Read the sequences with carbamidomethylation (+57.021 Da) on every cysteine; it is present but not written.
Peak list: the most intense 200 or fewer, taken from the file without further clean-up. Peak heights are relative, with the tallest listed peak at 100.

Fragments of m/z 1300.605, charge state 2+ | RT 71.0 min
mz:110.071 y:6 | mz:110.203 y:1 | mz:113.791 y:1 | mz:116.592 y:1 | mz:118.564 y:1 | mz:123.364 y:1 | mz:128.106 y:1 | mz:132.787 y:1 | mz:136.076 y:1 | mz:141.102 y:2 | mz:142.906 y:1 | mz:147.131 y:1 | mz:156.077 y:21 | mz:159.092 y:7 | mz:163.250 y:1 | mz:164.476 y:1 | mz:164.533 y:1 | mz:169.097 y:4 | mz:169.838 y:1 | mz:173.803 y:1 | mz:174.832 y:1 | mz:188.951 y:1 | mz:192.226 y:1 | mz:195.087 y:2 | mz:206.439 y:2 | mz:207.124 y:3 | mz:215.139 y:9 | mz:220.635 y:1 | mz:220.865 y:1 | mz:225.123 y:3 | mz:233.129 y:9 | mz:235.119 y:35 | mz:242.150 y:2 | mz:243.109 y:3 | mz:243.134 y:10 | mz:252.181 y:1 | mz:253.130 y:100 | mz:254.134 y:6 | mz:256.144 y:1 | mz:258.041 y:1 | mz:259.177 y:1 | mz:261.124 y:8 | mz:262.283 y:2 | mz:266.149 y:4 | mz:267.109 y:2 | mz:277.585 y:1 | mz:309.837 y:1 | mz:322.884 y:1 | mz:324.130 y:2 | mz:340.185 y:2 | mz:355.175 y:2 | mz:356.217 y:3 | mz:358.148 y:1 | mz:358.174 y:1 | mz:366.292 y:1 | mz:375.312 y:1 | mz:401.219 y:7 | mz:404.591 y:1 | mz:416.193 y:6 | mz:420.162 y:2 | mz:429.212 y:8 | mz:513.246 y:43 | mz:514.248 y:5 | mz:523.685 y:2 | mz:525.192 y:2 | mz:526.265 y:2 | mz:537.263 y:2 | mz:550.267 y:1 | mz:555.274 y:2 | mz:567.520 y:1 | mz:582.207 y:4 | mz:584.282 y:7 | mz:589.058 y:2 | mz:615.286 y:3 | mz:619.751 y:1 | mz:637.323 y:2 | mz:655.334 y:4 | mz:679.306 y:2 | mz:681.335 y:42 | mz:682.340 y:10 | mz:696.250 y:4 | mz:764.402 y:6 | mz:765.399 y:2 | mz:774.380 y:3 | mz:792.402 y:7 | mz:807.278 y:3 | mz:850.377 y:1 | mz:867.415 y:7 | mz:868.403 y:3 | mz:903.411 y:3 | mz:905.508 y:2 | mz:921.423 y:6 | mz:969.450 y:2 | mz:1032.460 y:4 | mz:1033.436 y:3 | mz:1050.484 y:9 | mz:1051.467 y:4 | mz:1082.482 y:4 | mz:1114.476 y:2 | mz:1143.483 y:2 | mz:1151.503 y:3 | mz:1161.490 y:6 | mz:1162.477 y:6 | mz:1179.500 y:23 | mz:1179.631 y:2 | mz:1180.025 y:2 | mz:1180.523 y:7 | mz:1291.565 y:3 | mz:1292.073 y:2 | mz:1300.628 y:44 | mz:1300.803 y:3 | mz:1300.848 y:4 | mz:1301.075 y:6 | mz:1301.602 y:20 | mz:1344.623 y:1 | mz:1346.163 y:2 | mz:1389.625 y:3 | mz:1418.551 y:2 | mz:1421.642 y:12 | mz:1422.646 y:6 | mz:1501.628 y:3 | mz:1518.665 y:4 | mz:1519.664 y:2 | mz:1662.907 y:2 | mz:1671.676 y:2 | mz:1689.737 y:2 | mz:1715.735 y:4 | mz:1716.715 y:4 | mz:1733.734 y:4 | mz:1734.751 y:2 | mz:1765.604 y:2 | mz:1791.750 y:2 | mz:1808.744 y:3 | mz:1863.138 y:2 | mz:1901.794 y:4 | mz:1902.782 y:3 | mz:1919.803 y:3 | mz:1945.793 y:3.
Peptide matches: {"EIIQNGHEEEPLENTWPAPYPH": "99%"}
Mods: none | Formula: C117H166N30O38 | Share of listed intensity explained: 55% | From protein: 3 beta-hydroxysteroid dehydrogenase/Delta 5-->4-isomerase type 1 (HSD3B1, P14060) | Protein positions: 136-157 | Precursor neutral mass: 2599.195 Da
Fragment assignments:
156.077 → y1
253.130 → y2
416.193 → y3
513.246 → y4
584.282 → y5
681.335 → y6
867.415 → y7
243.134 → b2
356.217 → b3
792.402 → b7
1050.484 → b9
235.119 → y2-H2O
225.123 → b2-H2O
215.139 → a2
764.402 → a7
141.102 → int PA-CO
169.097 → int PA
195.087 → int GH
233.129 → int PY-CO
242.150 → int IQ
243.109 → int QN
261.124 → int PY
266.149 → int PAP
267.109 → int HE
324.130 → int GHE
340.185 → int EPL
355.175 → int WPA
358.174 → int PYP
429.212 → int PAPY
525.192 → int HEEE
526.265 → int PAPYP
555.274 → int PLENT
110.071 → immonium H
136.076 → immonium Y
159.092 → immonium W
254.134 → y2 iso1
514.248 → y4 iso1
682.340 → y6 iso1
765.399 → a7 iso1

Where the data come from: The analysed material came from Homo sapiens. Conditions of this sample: clinical group: histologically normal; time: fetal; material: placenta; extract: basic reversed-phase peptide fractionation; method: basic reversed-phase fractionation, LTQ Orbitrap Elite; fraction: 18. Fragmentation technique: HCD.